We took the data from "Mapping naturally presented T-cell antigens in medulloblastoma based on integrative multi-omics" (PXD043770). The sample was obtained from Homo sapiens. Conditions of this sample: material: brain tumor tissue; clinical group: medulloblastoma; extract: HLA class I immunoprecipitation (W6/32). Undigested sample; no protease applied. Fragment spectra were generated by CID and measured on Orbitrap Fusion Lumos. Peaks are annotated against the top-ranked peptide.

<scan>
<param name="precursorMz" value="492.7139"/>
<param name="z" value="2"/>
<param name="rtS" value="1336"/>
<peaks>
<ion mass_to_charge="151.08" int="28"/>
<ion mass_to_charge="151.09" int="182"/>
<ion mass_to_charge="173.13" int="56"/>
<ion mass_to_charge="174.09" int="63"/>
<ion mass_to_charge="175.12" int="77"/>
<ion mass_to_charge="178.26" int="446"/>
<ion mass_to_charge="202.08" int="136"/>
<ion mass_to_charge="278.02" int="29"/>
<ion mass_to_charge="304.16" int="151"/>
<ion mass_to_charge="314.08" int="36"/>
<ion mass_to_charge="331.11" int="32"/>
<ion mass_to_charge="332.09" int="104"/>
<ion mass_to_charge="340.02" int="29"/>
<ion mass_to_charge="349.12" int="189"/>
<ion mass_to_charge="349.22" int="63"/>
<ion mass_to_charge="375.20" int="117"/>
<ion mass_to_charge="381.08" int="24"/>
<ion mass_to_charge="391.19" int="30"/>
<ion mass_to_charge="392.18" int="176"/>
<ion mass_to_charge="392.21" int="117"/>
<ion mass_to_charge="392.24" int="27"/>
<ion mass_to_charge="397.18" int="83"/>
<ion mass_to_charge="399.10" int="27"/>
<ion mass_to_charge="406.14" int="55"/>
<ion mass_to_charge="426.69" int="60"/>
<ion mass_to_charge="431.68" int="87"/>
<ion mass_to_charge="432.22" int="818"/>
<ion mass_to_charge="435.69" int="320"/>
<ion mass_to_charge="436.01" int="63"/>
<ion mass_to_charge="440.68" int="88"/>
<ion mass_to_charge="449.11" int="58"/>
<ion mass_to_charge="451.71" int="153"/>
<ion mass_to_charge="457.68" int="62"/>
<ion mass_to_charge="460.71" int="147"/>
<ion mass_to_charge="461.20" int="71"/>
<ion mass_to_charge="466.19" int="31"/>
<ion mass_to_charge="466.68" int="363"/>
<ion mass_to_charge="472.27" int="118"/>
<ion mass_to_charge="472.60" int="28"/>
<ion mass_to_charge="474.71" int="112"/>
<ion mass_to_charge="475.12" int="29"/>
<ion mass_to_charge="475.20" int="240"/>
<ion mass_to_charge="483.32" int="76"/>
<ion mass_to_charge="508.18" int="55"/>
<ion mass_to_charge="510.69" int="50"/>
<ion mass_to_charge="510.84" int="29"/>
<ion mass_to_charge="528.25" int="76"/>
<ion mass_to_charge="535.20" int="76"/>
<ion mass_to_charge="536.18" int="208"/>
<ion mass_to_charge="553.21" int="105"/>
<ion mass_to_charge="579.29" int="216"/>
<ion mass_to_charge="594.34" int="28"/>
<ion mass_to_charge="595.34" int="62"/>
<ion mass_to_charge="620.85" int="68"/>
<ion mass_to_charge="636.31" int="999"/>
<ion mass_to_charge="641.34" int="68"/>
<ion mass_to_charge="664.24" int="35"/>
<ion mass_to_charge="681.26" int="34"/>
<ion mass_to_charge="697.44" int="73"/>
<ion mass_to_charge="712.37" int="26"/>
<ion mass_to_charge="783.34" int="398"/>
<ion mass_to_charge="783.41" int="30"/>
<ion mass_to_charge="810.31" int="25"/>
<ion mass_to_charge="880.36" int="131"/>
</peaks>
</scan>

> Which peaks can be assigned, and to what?
y1 (175.12) | y2 (304.16) | y3 (375.20) | y4 (432.22) | y5 (579.29) | y6 (636.31) | y7 (783.34) | y7++ (392.18) | y8++ (435.69) | b2 (202.08) | b3 (349.12) | b4 (406.14) | b5 (553.21) | b7 (681.26) | b8 (810.31) | y8-H2O++ (426.69) | b3-H2O (331.11) | b3-NH3 (332.09) | b5-H2O (535.20) | b5-NH3 (536.18) | b7-NH3 (664.24) | a2 (174.09) | precursor-CH4SO++ (460.71)

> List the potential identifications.
NSM[+15.9949]GFGAER (confidence 0.99)